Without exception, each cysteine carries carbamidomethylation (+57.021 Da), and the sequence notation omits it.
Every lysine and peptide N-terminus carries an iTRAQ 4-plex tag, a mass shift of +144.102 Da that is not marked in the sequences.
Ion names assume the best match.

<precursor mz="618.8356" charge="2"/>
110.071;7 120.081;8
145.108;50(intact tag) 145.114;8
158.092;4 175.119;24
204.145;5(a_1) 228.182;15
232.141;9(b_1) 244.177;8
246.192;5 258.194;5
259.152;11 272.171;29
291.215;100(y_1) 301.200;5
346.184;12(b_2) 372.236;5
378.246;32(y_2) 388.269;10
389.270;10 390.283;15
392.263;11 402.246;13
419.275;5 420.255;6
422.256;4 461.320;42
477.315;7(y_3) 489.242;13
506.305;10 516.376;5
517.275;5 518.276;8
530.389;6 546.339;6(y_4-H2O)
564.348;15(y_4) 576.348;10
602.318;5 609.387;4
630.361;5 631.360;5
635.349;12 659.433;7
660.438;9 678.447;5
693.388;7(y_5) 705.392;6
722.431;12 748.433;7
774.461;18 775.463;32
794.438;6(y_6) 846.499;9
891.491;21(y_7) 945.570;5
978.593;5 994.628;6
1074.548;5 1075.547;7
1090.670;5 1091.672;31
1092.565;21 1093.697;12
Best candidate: SNPTESVSK (confidence 99%)
Modified residues: only the fixed ones
Error: -2.8 ppm
Share of listed intensity explained: 33%
Bonds covered: 8 of 8
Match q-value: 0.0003
Protein: Motile sperm domain-containing protein 2 (Mospd2, Q9CWP6)
Location: 294-302
Species: Mus musculus
Neutral mass: 1235.657 Da
Residues whose order the peaks leave open: none

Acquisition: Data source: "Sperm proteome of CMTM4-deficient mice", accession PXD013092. Source species: Mus musculus. The sample: material: sperm; itraq mix: Cmtm4 knockout and wild type. The protease used was trypsin. Spectra from Q Exactive.